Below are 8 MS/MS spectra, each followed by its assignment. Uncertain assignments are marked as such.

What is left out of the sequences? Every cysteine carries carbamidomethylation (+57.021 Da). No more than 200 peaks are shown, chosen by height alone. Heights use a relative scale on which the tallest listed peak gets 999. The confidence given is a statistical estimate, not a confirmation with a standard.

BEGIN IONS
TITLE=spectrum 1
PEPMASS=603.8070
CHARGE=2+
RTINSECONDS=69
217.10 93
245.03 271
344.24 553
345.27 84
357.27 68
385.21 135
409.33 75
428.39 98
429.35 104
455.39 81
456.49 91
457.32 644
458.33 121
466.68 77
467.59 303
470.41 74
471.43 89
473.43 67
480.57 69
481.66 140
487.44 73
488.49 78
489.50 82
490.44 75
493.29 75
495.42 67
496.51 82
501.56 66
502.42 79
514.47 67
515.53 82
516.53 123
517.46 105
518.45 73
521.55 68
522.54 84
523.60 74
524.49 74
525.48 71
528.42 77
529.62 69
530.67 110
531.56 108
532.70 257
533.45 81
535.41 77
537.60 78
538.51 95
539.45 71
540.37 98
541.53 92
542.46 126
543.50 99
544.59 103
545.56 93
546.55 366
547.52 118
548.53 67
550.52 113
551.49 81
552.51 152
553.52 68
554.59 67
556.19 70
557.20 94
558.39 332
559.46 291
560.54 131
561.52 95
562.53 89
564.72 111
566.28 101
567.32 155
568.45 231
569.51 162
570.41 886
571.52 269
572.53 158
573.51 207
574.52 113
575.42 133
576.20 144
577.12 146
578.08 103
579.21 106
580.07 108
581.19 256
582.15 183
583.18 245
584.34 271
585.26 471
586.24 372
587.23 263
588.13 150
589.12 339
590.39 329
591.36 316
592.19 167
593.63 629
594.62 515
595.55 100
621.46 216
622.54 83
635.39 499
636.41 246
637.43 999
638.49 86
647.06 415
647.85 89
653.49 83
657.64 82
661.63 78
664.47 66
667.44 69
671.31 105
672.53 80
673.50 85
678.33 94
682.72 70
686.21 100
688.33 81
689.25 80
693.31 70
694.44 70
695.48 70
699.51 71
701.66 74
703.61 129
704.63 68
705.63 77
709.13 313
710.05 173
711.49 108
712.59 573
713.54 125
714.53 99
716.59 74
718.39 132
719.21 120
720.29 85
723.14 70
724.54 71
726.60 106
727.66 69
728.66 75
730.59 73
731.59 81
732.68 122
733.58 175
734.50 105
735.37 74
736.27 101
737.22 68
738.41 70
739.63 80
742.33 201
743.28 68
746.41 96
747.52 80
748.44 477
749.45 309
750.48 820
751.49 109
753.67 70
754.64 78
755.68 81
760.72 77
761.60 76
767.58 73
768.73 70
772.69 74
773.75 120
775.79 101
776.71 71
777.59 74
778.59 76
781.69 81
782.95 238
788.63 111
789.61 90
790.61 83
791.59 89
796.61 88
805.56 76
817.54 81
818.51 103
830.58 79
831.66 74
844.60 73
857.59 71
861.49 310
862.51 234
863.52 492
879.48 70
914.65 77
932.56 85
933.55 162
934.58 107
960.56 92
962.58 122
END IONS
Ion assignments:
m/z 217.10: a2
m/z 344.24: b3
m/z 457.32: b4
m/z 458.33: b4+i
m/z 540.37: y3
m/z 546.55: y8^2
m/z 570.41: b5
m/z 571.52: b5+i
m/z 637.43: y4
m/z 638.49: y4+i
m/z 667.44: b6
m/z 750.48: y5
m/z 751.49: y5+i
m/z 830.58: b7
m/z 863.52: y6
m/z 962.58: y7
Rank 1: DEVILPYW[Oxidation]R
Probability correct: 0.55
Competing matches: DEVILP[Oxidation]YWR [0.10]
Precursor neutral mass: 1205.599 Da

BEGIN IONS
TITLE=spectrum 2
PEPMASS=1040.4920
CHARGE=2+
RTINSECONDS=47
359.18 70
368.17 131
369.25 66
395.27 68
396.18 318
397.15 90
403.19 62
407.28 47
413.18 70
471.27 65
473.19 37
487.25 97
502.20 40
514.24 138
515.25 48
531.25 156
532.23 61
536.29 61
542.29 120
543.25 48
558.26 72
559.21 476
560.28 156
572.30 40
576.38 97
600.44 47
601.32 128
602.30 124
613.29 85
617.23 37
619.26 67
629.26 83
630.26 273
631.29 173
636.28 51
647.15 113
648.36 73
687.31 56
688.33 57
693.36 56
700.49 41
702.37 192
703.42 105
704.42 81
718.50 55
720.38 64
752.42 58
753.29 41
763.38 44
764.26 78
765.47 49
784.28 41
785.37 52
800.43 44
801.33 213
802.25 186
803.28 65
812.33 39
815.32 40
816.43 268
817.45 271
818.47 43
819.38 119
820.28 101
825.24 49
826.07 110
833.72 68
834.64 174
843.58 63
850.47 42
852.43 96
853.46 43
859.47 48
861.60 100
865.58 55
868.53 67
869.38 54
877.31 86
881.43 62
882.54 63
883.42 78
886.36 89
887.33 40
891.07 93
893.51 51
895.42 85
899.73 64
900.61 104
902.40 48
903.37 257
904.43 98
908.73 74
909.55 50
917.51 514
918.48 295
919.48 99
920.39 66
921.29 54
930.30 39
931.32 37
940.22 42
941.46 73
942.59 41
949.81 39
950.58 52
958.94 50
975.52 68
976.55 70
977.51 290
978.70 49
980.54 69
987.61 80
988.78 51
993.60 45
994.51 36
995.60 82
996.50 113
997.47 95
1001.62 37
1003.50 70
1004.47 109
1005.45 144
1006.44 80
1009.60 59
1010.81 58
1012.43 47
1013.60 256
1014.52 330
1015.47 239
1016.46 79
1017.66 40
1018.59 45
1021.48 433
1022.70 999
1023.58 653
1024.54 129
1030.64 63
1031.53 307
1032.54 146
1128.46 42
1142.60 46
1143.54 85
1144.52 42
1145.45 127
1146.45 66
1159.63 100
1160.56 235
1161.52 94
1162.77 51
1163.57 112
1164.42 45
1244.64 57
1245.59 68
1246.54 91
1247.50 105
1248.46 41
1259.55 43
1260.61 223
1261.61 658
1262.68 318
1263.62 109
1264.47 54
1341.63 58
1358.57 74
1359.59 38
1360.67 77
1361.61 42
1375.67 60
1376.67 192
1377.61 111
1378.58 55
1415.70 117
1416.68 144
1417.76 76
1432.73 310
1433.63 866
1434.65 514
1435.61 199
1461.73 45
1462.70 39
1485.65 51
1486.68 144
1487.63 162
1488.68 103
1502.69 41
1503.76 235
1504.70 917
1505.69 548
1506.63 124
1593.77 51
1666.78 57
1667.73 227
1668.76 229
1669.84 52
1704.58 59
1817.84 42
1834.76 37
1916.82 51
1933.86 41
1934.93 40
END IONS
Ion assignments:
m/z 359.18: y3
m/z 395.27: b4-18
m/z 396.18: b4-17
m/z 397.15: b4-17+i
m/z 413.18: b4
m/z 487.25: y4
m/z 558.26: b5-18
m/z 559.21: b5-17
m/z 560.28: b5-17+i
m/z 576.38: b5
m/z 602.30: y5
m/z 619.26: a6
m/z 629.26: b6-18
m/z 630.26: b6-17
m/z 647.15: b6
m/z 687.31: b7-17
m/z 703.42: y6
m/z 800.43: y7-17
m/z 801.33: b8-18
m/z 817.45: y7
m/z 818.47: y7+i
m/z 819.38: b8
m/z 834.64: y15^2
m/z 891.07: y16^2
m/z 902.40: b9-18
m/z 903.37: b9-17
m/z 904.43: b9-17+i
m/z 918.48: y8
m/z 919.48: y8+i
m/z 920.39: b9
m/z 1031.53: parent-18^2
m/z 1032.54: y9
m/z 1142.60: y10-18
m/z 1143.54: y10-17
m/z 1145.45: b11-17
m/z 1146.45: b11-17+i
m/z 1160.56: y10
m/z 1161.52: y10+i
m/z 1244.64: y11-17
m/z 1245.59: b12-18
m/z 1246.54: b12-17
m/z 1261.61: y11
m/z 1262.68: y11+i
m/z 1376.67: y12
m/z 1415.70: y13-18
m/z 1416.68: y13-17
m/z 1417.76: y13-17+i
m/z 1433.63: y13
m/z 1434.65: y13+i
m/z 1486.68: y14-18
m/z 1487.63: y14-17
m/z 1488.68: y14-17+i
m/z 1504.70: y14
m/z 1505.69: y14+i
m/z 1593.77: b15
m/z 1667.73: y15
m/z 1668.76: y15+i
m/z 1817.84: b17-17
m/z 1834.76: b17
m/z 1916.82: b18-17
Rank 1: QGNLYAGDTQNTNTN[Deamidated]QLVK
Probability correct: 0.45
Competing matches: QGNLYAGDTQN[Deamidated]TNTNQLVK [0.20]; QGNLYAGDTQNTN[Deamidated]TNQLVK [0.15]; QGNLYAGDTQNTNTNQ[Deamidated]LVK [0.10]
Precursor neutral mass: 2078.969 Da

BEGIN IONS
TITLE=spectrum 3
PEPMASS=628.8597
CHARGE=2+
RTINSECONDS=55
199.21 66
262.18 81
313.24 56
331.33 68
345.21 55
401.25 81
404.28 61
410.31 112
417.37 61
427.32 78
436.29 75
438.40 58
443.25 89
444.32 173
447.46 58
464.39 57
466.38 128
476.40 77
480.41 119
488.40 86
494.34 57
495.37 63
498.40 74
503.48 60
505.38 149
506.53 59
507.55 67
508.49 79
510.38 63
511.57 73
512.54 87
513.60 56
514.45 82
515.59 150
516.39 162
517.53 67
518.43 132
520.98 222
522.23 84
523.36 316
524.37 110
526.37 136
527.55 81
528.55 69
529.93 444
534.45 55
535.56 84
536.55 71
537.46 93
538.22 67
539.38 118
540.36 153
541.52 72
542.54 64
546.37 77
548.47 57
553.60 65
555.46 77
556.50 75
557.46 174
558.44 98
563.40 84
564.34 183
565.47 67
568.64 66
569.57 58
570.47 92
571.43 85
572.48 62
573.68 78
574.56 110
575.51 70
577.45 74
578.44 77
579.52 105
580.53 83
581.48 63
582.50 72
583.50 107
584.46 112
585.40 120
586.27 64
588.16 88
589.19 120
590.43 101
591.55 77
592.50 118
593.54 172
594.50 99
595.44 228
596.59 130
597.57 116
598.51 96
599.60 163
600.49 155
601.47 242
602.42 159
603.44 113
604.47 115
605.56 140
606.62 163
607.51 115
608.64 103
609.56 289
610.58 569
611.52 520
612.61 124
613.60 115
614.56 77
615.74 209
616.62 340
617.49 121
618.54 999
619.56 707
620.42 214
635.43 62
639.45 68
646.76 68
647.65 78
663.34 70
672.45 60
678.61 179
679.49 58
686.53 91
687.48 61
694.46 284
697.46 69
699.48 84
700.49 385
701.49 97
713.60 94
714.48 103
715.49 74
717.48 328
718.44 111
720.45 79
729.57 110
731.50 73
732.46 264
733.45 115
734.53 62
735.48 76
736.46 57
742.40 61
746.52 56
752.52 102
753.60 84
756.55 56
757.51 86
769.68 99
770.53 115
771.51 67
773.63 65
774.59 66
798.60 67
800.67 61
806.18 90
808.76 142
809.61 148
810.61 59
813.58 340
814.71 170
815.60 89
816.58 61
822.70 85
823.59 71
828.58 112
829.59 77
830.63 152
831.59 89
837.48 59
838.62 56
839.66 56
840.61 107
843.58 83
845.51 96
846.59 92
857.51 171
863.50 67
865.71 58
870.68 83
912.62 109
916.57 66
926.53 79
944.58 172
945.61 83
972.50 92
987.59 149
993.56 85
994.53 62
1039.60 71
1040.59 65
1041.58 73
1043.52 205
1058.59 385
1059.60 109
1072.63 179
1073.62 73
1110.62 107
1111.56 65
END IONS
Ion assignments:
m/z 313.24: b4
m/z 404.28: y4
m/z 410.31: b5-17
m/z 427.32: b5
m/z 505.38: y5
m/z 506.53: y5+i
m/z 523.36: b6-17
m/z 524.37: b6-17+i
m/z 540.36: b6
m/z 541.52: b6+i
m/z 618.54: y6
m/z 639.45: b7
m/z 717.48: y7
m/z 718.44: y7+i
m/z 735.48: b8-17
m/z 752.52: b8
m/z 830.63: y8
m/z 831.59: y8+i
m/z 926.53: y9-18
m/z 944.58: y9
m/z 945.61: y9+i
m/z 1039.60: b11
m/z 1072.63: y11
m/z 1073.62: y11+i
m/z 1110.62: b12
m/z 1111.56: b12+i
Rank 1: ALGANLVLTEGAK
Probability correct: 0.90
Precursor mass error: -7.0 ppm
Precursor neutral mass: 1255.705 Da
Order not shown by the fragments: A1-L2, G3-A4, E10-G11

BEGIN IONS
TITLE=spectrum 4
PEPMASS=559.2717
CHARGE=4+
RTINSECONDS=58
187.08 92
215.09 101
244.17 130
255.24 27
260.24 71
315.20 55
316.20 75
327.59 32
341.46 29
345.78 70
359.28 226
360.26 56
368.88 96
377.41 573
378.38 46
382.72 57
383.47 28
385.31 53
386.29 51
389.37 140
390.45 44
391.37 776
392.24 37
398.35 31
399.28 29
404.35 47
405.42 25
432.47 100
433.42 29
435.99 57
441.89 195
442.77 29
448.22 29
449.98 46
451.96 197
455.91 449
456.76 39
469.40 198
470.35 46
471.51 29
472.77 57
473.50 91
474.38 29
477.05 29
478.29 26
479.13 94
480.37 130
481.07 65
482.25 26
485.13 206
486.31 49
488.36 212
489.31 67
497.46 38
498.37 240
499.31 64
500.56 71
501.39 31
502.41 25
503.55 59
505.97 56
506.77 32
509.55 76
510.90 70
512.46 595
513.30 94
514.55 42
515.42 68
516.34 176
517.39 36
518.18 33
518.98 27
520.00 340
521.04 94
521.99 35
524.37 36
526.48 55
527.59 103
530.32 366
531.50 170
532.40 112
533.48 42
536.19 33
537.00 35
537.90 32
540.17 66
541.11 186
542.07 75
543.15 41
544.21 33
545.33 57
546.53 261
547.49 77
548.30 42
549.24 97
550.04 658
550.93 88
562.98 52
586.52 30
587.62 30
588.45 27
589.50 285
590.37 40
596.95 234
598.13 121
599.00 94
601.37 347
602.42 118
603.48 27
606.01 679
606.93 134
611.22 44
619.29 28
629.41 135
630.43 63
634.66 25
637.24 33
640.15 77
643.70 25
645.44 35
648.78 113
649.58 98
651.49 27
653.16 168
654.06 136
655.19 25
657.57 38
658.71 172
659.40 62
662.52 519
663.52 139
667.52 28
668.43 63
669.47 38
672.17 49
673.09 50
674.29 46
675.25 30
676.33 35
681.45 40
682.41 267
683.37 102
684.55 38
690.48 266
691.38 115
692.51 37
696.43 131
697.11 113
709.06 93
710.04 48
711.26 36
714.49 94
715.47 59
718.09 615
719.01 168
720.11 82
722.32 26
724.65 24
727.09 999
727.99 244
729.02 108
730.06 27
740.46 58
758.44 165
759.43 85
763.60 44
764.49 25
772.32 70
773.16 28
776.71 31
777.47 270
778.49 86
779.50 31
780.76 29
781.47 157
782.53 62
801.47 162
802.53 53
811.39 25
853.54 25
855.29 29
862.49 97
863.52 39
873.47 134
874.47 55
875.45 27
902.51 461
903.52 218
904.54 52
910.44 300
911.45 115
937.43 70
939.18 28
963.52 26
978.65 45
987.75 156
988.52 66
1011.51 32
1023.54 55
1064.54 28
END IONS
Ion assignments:
m/z 359.28: y3
m/z 360.26: y3+i
m/z 389.37: y7^2
m/z 391.37: b7^2
m/z 455.91: b8^2
m/z 469.40: y8^2
m/z 473.50: y4
m/z 474.38: y4+i
m/z 512.46: b9^2
m/z 520.00: y9^2
m/z 530.32: y5
m/z 531.50: y5+i
m/z 589.50: b11-18^2
m/z 606.01: y11^2
m/z 648.78: b12^2
m/z 662.52: y12^2
m/z 682.41: b6
m/z 683.37: b6+i
m/z 690.48: y6
m/z 691.38: y6+i
m/z 727.09: y13^2
m/z 777.47: y7
m/z 778.49: y7+i
m/z 781.47: b7
m/z 782.53: b7+i
m/z 910.44: b8
m/z 911.45: b8+i
m/z 937.43: y8
m/z 987.75: b18^2
m/z 1023.54: b9
Rank 1: GIHPNYVEITATCSCGNVIK via the M+1 peak
Probability correct: 0.99
Precursor neutral mass: 2233.058 Da (M+1 peak)
Order not shown by the fragments: G1-Y6, T10-A11, I19-K20

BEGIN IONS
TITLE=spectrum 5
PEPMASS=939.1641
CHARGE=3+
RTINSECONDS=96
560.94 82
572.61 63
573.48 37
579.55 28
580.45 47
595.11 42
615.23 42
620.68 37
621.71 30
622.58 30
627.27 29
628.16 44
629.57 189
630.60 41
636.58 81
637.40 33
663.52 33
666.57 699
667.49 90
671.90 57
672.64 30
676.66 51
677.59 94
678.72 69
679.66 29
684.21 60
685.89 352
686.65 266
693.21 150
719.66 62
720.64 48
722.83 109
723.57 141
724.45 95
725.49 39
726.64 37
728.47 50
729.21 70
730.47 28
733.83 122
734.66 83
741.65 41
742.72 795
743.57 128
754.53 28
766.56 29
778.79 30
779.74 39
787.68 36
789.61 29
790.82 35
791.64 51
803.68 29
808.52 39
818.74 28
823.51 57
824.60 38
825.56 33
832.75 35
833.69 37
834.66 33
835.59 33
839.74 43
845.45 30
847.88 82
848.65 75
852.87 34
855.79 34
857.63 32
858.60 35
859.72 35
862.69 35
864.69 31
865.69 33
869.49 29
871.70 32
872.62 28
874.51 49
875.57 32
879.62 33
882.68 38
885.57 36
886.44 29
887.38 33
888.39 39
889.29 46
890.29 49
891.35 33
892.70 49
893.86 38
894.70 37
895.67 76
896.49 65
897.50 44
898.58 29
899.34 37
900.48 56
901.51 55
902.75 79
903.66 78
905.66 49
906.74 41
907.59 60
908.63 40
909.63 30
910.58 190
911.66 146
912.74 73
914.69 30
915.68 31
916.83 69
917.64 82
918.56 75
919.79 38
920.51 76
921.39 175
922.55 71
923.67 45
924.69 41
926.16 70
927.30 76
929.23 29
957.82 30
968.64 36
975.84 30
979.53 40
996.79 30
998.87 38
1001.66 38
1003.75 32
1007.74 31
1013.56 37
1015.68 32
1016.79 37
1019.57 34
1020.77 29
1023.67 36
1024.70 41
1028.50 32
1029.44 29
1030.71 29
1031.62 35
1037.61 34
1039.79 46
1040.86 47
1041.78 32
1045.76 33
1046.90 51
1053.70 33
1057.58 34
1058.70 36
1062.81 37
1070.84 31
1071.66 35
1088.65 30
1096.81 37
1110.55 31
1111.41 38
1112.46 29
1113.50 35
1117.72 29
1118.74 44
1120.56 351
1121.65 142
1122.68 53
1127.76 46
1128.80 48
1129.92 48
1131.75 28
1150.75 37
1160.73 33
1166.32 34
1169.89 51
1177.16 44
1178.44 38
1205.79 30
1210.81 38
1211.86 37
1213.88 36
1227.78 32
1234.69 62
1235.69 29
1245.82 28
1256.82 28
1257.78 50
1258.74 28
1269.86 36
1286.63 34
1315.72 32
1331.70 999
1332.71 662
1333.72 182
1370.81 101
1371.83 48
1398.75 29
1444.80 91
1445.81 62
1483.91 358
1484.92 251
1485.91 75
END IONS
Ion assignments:
m/z 560.94: y10^2
m/z 629.57: b12^2
m/z 666.57: y12^2
m/z 685.89: b13^2
m/z 722.83: y13^2
m/z 742.72: b14^2
m/z 847.88: b16^2
m/z 910.58: y8
m/z 1120.56: y10
m/z 1121.65: y10+i
m/z 1257.78: b12
m/z 1258.74: b12+i
m/z 1331.70: y12
m/z 1332.71: y12+i
m/z 1370.81: b13
m/z 1371.83: b13+i
m/z 1444.80: y13
m/z 1445.81: y13+i
m/z 1483.91: b14
m/z 1484.92: b14+i
Rank 1: VQQLIHPGAEALLLPNPISVEMSAMR via the M+1 peak
Probability correct: 0.80
Precursor neutral mass: 2814.470 Da (M+1 peak)

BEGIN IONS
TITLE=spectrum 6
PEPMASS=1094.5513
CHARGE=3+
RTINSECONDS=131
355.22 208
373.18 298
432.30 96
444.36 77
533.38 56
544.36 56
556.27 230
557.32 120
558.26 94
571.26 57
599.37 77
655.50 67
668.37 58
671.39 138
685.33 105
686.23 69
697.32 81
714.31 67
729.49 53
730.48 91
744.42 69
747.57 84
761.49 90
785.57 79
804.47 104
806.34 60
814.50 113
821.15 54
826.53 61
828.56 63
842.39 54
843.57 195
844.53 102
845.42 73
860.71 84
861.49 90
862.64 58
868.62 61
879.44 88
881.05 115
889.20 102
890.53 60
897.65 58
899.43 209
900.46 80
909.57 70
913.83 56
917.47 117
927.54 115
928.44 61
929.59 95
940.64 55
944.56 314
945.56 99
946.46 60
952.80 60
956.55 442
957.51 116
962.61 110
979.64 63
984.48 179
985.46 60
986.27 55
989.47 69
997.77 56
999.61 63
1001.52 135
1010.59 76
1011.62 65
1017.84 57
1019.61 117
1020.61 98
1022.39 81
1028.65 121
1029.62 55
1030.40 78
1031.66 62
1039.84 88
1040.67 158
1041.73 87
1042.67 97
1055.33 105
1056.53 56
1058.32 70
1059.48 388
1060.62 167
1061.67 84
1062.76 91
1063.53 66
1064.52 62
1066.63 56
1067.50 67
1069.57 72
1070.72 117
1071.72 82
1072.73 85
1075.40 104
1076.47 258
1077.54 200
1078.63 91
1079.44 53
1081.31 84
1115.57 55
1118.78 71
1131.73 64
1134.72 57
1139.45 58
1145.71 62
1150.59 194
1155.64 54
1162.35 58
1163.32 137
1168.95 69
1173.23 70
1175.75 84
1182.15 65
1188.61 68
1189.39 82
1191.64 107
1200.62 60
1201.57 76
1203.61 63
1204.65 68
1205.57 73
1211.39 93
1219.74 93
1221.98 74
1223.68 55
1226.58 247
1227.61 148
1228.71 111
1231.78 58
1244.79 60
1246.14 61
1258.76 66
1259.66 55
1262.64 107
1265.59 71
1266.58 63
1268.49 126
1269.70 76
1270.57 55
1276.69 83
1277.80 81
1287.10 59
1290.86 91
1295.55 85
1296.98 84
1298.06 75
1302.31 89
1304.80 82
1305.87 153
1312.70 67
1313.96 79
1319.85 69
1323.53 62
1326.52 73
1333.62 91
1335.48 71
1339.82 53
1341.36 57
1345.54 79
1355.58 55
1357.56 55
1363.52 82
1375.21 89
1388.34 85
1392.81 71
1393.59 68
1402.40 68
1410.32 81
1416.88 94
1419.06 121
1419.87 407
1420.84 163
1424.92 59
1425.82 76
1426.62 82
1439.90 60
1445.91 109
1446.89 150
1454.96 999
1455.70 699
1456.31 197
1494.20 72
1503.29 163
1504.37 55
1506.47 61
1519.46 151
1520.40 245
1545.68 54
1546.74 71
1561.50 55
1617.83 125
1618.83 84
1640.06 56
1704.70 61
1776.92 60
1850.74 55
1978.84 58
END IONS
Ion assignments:
m/z 355.22: y3-18
m/z 373.18: y3
m/z 444.36: y4
m/z 544.36: b5
m/z 557.32: y5
m/z 671.39: y6
m/z 730.48: b7
m/z 843.57: b8
m/z 844.53: b8+i
m/z 879.44: b18-18^2
m/z 899.43: y8
m/z 900.46: y8+i
m/z 944.56: b9
m/z 945.56: b9+i
m/z 956.55: y9
m/z 957.51: y9+i
m/z 1059.48: b10
m/z 1060.62: b10+i
m/z 1069.57: y10
m/z 1163.32: b23^2
m/z 1191.64: b24^2
m/z 1200.62: y11
m/z 1219.74: y24^2
m/z 1305.87: b26^2
m/z 1410.32: b28-18^2
m/z 1416.88: y28-18^2
m/z 1425.82: y28^2
m/z 1445.91: b29-18^2
m/z 1454.96: b29^2
m/z 1519.46: b30^2
m/z 1617.83: b16
m/z 1618.83: b16+i
Rank 1: GLPYISVLTDPTM[Oxidation]GGVSASFAMLGDLNIAEPK via the M+1 peak
Probability correct: 0.85
Precursor neutral mass: 3280.632 Da (M+1 peak)
Order not shown by the fragments: G1-Y4, S6-V7, P11-V16, S17-A21, D25-L26, P31-K32

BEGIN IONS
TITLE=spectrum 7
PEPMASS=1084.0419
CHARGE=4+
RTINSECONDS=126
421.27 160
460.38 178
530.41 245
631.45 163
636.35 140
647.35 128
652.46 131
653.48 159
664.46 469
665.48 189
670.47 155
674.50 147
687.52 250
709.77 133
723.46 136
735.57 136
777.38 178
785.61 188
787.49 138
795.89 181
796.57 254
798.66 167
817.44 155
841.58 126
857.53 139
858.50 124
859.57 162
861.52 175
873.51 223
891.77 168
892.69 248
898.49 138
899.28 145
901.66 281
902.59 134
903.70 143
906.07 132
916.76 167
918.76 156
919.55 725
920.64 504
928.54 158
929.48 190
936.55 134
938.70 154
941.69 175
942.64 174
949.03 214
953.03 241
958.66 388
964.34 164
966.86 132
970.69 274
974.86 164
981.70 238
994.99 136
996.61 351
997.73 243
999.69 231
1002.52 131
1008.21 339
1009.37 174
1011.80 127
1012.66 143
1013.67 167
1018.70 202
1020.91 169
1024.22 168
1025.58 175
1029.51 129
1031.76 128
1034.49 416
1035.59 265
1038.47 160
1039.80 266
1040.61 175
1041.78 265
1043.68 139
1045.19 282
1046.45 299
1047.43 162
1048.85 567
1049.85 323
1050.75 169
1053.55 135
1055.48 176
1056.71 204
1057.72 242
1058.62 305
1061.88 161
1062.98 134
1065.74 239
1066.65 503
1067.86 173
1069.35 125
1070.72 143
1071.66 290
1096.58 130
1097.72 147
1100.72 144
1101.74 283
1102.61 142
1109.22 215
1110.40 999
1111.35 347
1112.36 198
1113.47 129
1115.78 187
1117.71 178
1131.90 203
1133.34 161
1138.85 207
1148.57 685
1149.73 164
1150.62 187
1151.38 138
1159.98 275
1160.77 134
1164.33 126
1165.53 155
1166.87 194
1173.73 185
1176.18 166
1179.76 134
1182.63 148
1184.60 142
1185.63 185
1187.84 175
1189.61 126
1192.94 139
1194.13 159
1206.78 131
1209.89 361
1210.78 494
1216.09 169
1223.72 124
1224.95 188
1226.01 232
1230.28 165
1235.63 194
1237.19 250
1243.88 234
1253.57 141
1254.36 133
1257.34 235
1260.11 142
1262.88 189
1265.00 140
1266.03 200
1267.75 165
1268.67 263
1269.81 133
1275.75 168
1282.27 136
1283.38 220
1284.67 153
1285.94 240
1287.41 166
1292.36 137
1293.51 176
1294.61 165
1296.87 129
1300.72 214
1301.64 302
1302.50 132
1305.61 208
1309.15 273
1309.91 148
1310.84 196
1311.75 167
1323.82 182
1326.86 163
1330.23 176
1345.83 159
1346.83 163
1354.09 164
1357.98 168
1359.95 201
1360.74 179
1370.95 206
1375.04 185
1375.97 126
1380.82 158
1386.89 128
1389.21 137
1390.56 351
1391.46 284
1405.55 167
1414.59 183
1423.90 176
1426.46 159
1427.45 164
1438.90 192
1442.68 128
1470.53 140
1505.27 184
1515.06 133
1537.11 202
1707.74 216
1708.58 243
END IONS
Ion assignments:
m/z 460.38: y4 or y9^2
m/z 919.55: y9
m/z 920.64: y9+i
m/z 996.61: b10
m/z 997.73: b10+i
m/z 1034.49: y10
m/z 1035.59: y10+i
m/z 1048.85: b19-18^2
m/z 1057.72: b19^2
m/z 1110.40: y20^2
m/z 1148.57: y11
m/z 1149.73: y11+i
m/z 1182.63: b11
m/z 1210.78: y22^2
m/z 1390.56: y13
m/z 1391.46: y13+i
m/z 1442.68: b13
Rank 1: TSGEVNVPVIWLFEQTLTVGAEWN[Deamidated]RDELNDPSSTSLTVK
Probability correct: 0.55
Competing matches: TSGEVNVPVIWLFEQTLTVGAEWNRDELNDPSSTSLTVK via the M+1 peak [0.30]
Precursor neutral mass: 4332.138 Da

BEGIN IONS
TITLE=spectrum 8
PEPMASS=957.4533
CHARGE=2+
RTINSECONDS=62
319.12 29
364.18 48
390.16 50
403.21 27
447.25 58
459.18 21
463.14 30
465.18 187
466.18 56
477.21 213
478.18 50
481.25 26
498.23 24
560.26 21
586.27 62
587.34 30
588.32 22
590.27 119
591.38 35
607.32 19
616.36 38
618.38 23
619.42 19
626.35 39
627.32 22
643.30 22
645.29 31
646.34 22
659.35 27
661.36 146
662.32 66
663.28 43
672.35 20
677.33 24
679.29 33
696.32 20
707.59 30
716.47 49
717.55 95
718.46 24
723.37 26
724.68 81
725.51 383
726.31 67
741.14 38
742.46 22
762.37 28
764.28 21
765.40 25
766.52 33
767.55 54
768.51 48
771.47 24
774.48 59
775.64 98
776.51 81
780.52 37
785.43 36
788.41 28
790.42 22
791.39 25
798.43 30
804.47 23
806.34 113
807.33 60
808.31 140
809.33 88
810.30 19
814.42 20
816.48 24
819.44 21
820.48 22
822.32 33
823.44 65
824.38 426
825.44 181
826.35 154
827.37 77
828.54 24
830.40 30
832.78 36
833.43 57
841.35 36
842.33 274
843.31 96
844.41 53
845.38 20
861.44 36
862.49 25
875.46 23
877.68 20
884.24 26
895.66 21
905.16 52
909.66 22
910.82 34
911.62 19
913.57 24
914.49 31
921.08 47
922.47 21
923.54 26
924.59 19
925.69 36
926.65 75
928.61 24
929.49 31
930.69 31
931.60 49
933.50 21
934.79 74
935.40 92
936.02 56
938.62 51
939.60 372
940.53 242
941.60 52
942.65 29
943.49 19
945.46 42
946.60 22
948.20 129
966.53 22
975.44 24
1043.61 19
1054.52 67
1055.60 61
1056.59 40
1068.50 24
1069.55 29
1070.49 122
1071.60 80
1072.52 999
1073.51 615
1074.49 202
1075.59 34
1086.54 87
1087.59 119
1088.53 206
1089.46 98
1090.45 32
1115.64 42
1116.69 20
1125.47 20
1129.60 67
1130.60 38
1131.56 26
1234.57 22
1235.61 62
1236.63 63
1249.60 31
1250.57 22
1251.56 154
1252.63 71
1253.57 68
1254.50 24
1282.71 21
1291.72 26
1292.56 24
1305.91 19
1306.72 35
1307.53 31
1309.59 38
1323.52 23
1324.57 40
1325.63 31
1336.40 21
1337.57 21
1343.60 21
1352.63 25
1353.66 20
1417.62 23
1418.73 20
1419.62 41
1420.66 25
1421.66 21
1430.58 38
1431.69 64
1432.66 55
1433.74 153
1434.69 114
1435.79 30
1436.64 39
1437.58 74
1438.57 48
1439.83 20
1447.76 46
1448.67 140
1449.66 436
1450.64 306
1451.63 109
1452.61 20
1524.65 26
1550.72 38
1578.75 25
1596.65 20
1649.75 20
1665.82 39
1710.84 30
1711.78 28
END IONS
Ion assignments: no assignments
Rank 1: no confident match
Precursor neutral mass: 1912.892 Da

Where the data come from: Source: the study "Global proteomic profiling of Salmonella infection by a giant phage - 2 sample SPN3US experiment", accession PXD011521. The study profiles the proteome of Salmonella enterica serovar Typhimurium cells infected with the giant phage SPN3US. It compares them with an uninfected culture at 20 minutes post infection. Each sample's gel lane was cut into six slices that were analysed separately. The protease used was trypsin. These spectra were measured on LTQ Orbitrap Velos. Fragment m/z values are accurate only to about 0.5.